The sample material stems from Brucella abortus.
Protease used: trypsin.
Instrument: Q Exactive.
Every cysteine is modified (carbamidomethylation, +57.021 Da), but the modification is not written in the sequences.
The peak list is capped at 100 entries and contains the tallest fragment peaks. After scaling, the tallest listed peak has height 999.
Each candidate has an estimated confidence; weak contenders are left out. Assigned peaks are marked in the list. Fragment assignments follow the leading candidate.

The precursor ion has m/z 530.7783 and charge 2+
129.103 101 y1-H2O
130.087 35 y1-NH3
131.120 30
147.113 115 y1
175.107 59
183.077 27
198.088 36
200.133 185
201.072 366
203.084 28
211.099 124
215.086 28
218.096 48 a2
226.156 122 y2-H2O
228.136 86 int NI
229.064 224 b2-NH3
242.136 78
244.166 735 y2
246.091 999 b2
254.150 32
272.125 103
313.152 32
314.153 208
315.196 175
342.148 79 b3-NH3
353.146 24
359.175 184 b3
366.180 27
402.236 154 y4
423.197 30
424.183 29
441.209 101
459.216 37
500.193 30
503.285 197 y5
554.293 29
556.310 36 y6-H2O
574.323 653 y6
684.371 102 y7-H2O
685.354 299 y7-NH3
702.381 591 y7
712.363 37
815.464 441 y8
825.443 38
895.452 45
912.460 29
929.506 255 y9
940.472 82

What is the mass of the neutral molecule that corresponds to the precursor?
Mass (neutral) 1059.542 Da, computed as (m/z − 1.00728) × 2.

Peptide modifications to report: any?
No modifications to list.

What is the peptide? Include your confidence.
MNIQATSAPK [secure]

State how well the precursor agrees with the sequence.
Compared with the calculated m/z (530.7764), the error amounts to +3.5 ppm.

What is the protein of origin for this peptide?
SUF system FeS cluster assembly SufBD core domain-containing protein (BruAb1_0942, Q57DH8), residues 1 to 10.

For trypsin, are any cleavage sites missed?
Count: 0.

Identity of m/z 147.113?
Assignment for m/z 147.113: y1, i.e. the last residue (K), charge 1+.